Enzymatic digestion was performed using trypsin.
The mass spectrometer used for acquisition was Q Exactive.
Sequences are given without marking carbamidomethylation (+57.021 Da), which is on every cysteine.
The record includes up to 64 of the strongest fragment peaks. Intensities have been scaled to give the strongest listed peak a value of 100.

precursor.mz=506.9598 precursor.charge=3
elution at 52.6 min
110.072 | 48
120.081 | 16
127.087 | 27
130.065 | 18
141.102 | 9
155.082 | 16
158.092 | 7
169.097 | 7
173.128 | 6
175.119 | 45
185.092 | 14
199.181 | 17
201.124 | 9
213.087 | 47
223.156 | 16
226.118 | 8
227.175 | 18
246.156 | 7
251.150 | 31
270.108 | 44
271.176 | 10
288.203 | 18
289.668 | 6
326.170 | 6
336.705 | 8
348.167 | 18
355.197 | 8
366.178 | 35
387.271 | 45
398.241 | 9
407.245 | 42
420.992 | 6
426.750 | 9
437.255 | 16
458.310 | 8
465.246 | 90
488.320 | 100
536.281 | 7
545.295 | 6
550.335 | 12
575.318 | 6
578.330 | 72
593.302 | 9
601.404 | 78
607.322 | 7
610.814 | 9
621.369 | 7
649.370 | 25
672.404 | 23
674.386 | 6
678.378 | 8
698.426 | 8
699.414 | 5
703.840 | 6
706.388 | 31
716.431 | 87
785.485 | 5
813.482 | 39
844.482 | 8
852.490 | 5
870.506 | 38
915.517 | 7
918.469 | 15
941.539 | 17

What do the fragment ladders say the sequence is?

Neutral mass 1517.858 Da (precursor m/z 506.9598, 3+).

y ladder, starting at 19.018 for water plus a proton, read from the C-terminus:
y1 175.119: +156.101 = R
y2 288.203: +113.084 = L/I
y3 387.271: +99.068 = V
y4 488.320: +101.049 = T
y5 601.404: +113.084 = L/I
y6 716.431: +115.027 = D
y7 813.482: +97.051 = P
y8 870.506: +57.024 = G
y9 941.539: +71.033 = A
Beyond the last y ion, up to the whole peptide (MH+): 577.33 = an open gap

Reading from the N-terminal end, the b series starts at a proton (1.007):
b2 251.150: +250.143 = a gap consistent with H + L/I
b3 366.178: +115.028 = D
b4 465.246: +99.068 = V
b5 578.330: +113.084 = L/I
b6 649.370: +71.040 = A
b7 706.388: +57.018 = G
b9 918.469: +212.081 = a gap consistent with D + P

Combined: {250.143}DVLAGPDLTVLR. These steps give only the mass of each gap. Any L could be I.

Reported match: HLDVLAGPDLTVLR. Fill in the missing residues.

Gap 250.143 -> HL (250.143)
Whole peptide: calculated 1517.857 Da, measured 1517.858.

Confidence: 99%
Explained peaks: y4 488.320, b4 465.246, y6 716.431, y5 601.404, b5 578.330, immonium H 110.072, internal PD 213.087, y3 387.271, y1 175.119, internal GPD 270.108, y7 2+ 407.245, y7 813.482, y8 870.506, b3 366.178, b2 251.150, b7 706.388, internal GP-CO 127.087, b6 649.370, b3-H2O 348.167, y2 288.203, y9 941.539, internal GP 155.082, a2 223.156, b9 918.469, internal PD-CO 185.092, a5 550.335, y2-NH3 271.176, internal TV 201.124, y7-H2O 2+ 398.241, y8-H2O 2+ 426.750, y6-H2O 698.426, internal AGP 226.118, y1-NH3 158.092, a6 621.369, internal PDL 326.170, internal TV-CO 173.128, b5 2+ 289.668, y8-H2O 852.490